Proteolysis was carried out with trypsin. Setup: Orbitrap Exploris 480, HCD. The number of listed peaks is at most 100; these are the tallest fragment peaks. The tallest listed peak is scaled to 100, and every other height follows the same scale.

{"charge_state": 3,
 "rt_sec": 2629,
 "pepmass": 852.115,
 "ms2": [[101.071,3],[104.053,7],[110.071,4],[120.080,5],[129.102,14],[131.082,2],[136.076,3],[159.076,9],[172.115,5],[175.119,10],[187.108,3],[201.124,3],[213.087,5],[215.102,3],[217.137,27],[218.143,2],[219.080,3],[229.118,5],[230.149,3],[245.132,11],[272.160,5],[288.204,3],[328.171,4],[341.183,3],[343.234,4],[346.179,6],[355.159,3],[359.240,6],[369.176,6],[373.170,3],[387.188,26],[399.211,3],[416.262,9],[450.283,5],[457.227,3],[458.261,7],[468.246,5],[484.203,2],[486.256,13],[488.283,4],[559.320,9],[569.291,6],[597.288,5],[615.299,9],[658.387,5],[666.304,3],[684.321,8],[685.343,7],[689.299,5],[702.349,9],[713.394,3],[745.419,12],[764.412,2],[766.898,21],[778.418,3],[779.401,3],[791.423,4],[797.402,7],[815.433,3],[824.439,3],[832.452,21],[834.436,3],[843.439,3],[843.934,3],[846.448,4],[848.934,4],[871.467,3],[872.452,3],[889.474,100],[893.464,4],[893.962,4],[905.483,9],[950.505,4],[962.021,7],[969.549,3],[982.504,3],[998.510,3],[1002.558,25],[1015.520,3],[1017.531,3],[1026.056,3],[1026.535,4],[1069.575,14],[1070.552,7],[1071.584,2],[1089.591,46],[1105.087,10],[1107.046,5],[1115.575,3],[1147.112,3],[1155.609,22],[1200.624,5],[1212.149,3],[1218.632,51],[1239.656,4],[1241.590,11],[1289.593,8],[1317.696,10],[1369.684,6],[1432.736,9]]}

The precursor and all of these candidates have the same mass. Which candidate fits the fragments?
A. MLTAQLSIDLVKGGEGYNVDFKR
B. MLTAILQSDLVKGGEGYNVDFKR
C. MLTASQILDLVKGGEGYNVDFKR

Select C (MLTASQILDLVKGGEGYNVDFKR).

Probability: 0.99
Annotated peaks:
101.071  immonium Q
104.053  immonium M
120.080  immonium F
136.076  immonium Y
175.119  y1
217.137  a2
245.132  b2
328.171  b3-18
346.179  b3
399.211  b4-18
450.283  y3
685.343  y12^2+
778.418  y6
791.423  y14^2+
846.448  p-17^3+
848.934  y15^2+
905.483  y16^2+
962.021  y17^2+
998.510  y8
1017.531  y18-17^2+
1026.056  y18^2+
1069.575  y19^2+
1105.087  y20^2+
1155.609  y21^2+
1212.149  y22^2+
1241.590  y11
1369.684  y12